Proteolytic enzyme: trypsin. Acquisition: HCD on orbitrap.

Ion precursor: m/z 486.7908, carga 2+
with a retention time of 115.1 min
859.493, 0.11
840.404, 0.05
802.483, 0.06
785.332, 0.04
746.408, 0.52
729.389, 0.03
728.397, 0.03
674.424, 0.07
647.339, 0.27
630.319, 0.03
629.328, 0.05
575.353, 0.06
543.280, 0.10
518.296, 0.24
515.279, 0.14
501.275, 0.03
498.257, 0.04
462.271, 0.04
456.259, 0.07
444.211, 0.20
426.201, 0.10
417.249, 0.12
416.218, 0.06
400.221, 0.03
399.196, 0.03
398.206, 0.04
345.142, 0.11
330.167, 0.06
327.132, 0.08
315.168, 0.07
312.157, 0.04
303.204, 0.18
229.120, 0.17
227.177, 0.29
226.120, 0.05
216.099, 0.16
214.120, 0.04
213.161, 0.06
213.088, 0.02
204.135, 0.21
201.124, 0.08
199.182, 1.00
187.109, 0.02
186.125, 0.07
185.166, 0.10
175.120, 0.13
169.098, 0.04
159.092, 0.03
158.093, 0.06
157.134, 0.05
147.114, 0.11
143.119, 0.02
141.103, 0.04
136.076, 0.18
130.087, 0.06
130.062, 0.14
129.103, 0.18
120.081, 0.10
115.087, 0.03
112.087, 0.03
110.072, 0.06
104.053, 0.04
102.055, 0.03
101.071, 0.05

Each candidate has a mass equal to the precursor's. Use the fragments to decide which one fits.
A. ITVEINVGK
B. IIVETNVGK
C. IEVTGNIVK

Answer: B
Matched b and y fragment ions: 5 for A, 9 for B and 2 for C.

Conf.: 0.99
Peak assignments: 147.11 -> y1, 204.14 -> y2, 303.20 -> y3, 417.25 -> y4, 518.30 -> y5, 647.34 -> y6, 746.41 -> y7, 859.49 -> y8, 227.18 -> b2, 129.10 -> y1-H2O, 130.09 -> y1-NH3, 186.13 -> y2-H2O, 187.11 -> y2-NH3, 400.22 -> y4-NH3, 629.33 -> y6-H2O, 630.32 -> y6-NH3, 315.17 -> y6-H2O++, 728.40 -> y7-H2O, 199.18 -> a2, 185.17 -> int(IV-CO), 201.12 -> int(VE-CO), 213.16 -> int(IV), 214.12 -> int(NV), 216.10 -> int(TN), 229.12 -> int(VE), 312.16 -> int(VET-H2O), 327.13 -> int(ETN-H2O), 330.17 -> int(VET), 345.14 -> int(ETN), 444.21 -> int(VETN), 102.06 -> imm(E)